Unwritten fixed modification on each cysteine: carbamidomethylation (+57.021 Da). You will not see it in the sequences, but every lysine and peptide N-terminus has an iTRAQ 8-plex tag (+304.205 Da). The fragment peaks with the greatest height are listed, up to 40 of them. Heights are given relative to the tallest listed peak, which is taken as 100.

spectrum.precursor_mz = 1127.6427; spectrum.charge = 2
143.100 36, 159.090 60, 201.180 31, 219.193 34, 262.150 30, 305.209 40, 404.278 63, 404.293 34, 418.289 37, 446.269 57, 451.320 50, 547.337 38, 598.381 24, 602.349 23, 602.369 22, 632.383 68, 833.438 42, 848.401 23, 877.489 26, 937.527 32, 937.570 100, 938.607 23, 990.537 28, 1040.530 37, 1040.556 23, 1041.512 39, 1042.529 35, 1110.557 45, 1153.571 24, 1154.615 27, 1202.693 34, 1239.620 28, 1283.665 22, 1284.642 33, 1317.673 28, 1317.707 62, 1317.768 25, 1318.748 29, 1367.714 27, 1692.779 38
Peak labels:
- y1, 451.32
- y2, 598.38
- y5, 937.57
- b1, 404.28
- b3, 632.38
- b6, 990.54
- b8, 1202.69
- b9, 1317.71
- cleaved tag, 305.21
Suggested sequence: VLDQTELVDPEIFK
Estimated probability: 99%
Calculated mass: 2253.2718 Da | Error: -0.4 ppm | Intensity explained: 32% | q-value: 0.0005

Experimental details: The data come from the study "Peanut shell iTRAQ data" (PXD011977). The analysed material came from Arachis hypogaea. Experimental condition: run type: fraction series; material: shell; extract: high-pH reversed-phase peptide fraction; itraq channels: mixed treatment conditions. The protease here was trypsin. These spectra were measured on TripleTOF 5600.